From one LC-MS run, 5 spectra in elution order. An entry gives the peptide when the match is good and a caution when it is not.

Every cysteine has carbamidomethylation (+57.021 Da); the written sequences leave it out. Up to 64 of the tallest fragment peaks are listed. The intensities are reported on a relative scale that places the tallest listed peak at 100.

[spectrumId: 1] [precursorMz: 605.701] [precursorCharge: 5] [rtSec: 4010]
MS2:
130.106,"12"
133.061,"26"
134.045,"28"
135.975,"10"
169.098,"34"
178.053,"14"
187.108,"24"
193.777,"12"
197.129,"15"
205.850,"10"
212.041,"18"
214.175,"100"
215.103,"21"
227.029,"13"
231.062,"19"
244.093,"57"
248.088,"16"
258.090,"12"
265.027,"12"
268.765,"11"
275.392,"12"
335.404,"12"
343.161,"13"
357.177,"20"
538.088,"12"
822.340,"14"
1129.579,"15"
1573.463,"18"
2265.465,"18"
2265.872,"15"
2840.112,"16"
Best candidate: VDQIIMAKPAGGPKPPSGKKDWDDDQND at M+2
Estimated probability: 0.60
Assigned peaks: 134.045: y1, 248.088: y2, 215.103: b2, 343.161: b3, 231.062: y2-NH3, 187.108: a2

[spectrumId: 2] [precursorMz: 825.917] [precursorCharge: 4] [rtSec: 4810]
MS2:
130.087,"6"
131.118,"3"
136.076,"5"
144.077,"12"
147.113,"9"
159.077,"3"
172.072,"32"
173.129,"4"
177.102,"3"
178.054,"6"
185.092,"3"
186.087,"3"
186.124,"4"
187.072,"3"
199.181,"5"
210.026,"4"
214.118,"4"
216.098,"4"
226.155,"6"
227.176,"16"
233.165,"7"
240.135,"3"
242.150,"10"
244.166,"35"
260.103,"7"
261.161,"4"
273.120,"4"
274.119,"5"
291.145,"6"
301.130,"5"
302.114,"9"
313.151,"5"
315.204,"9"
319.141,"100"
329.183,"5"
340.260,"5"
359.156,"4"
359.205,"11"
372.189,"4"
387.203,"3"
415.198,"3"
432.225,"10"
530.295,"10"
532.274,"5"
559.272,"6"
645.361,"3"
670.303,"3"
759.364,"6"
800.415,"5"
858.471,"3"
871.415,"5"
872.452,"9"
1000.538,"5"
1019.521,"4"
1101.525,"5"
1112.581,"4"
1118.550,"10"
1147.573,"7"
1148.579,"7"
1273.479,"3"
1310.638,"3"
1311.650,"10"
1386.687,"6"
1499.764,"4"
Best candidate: NGFIQSLKDDPSQSANVLGEAQ(+0.98)KLNDSQAPK
Estimated probability: 0.80
Assigned peaks: 147.113: y1, 244.166: y2, 315.204: y3, 530.295: y5, 759.364: y7, 872.452: y8, 1000.538: y9, 1386.687: y13, 1499.764: y14, 172.072: b2, 319.141: b3, 432.225: b4, 1118.550: b10, 130.087: y1-NH3, 226.155: y2-H2O, 1311.650: y12-H2O, 301.130: b3-H2O, 302.114: b3-NH3, 415.198: b4-NH3, 1101.525: b10-NH3, 144.077: a2, 291.145: a3, 159.077: internal SA, 185.092: internal PS, 186.087: internal AN, 186.124: internal NV-CO, 187.072: internal GE, 214.118: internal NV, 216.098: internal QS, 233.165: internal FI-CO, 242.150: internal IQ, 261.161: internal FI, 273.120: internal SAN, 313.151: internal PSQ, 329.183: internal IQS, 359.156: internal KDD, 372.189: internal SANV

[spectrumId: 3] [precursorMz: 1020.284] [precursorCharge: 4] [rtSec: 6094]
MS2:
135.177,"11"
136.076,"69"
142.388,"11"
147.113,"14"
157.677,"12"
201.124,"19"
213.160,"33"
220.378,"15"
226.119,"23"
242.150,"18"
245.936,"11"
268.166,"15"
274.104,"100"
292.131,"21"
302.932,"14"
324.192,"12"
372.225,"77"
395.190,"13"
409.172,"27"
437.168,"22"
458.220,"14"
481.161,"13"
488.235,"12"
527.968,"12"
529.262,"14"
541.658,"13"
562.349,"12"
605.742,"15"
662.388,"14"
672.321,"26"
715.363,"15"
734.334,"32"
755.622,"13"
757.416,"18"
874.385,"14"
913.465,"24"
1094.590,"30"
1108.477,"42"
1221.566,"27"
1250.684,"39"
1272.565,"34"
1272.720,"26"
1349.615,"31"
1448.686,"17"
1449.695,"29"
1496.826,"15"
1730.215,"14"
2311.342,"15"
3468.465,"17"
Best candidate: TGDYPSLSATDIQVLALTYQLEAEFVGVSHLKQEPQK at M+2
Estimated probability: 0.90
Calculated monoisotopic mass: 4075.0790 Da; Backbone bonds with an ion: 14 of 36; Protein: RNA-binding protein NOB1 (NOB1, Q9ULX3)
Assigned peaks: 147.113: y1, 372.225: y3, 757.416: y6, 1094.590: y9, 1250.684: y11, 1496.826: y13, 913.465: y16^2+, 274.104: b3, 437.168: b4, 734.334: b7, 1108.477: b11, 1221.566: b12, 1349.615: b13, 1448.686: b14, 874.385: b9-H2O, 409.172: a4, 201.124: internal SL, 213.160: internal VL, 226.119: internal PQ, 242.150: internal IQ, 292.131: internal YQ, 458.220: internal TDIQ, 136.076: immonium Y, 1449.695: b14 isotope

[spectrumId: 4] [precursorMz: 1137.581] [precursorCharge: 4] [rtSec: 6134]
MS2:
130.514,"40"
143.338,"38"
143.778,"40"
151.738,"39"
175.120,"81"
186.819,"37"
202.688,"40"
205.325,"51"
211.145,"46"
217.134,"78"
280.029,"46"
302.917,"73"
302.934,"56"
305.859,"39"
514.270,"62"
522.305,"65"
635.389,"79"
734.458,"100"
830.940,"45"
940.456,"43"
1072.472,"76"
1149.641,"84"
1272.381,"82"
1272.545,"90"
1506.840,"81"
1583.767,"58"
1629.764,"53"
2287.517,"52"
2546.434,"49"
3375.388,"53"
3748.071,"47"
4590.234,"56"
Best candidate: NKDNQDKVNELDGIPLILDNCNISDSNPFLTQWVIYAIR at M+2
Estimated probability: 0.55
Assigned peaks: 175.120: y1, 522.305: y4, 635.389: y5, 734.458: y6, 1149.641: y9, 1506.840: y12, 1583.767: b14

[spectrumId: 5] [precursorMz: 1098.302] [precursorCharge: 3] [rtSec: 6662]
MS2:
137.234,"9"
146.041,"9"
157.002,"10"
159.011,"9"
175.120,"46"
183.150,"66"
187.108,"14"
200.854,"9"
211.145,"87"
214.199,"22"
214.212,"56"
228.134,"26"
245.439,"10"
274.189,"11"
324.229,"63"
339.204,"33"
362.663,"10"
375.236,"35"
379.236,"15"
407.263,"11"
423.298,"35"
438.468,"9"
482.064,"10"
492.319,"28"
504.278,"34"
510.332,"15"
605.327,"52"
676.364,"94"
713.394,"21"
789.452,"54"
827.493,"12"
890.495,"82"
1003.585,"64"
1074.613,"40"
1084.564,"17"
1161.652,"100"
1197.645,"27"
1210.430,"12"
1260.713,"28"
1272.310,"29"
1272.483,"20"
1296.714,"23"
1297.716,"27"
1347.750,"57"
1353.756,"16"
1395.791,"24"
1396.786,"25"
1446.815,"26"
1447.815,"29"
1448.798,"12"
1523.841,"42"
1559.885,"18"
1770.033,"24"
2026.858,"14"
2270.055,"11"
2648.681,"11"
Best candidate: (+43.01)-KGGISNILEELVVQPLLVSVSALTLATETVR
Estimated probability: 0.55
Assigned peaks: 175.120: y1, 274.189: y2, 375.236: y3, 504.278: y4, 605.327: y5, 676.364: y6, 789.452: y7, 890.495: y8, 1003.585: y9, 1074.613: y10, 1161.652: y11, 1260.713: y12, 1347.750: y13, 1446.815: y14, 1559.885: y15, 1770.033: y17, 1447.815: y27^2+, 713.394: b7, 1084.564: b10, 1197.645: b11, 1296.714: b12, 1395.791: b13, 1523.841: b14, 183.150: internal PL-CO, 187.108: internal VS, 211.145: internal PL, 228.134: internal NI, 324.229: internal PLL, 339.204: internal QPL, 423.298: internal PLLV, 510.332: internal PLLVS, 1297.716: b12 isotope, 1396.786: b13 isotope

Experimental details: This sample is of Homo sapiens origin. The study tests whether antibody-based enrichment after in situ cross-linking of living cells raises the number of cross-links identified on a target protein and its interactors. Here cell lysates were immunoprecipitated with an antibody against the CCT chaperonin, after no cross-linking, formaldehyde cross-linking or DSS cross-linking. Conditions of this sample: material: cells; treatment: in situ cross-linking with DSS; extract: anti-CCT antibody immunoprecipitation. Digestion of the proteins employed trypsin. Spectra were recorded on Q Exactive HF using HCD fragmentation.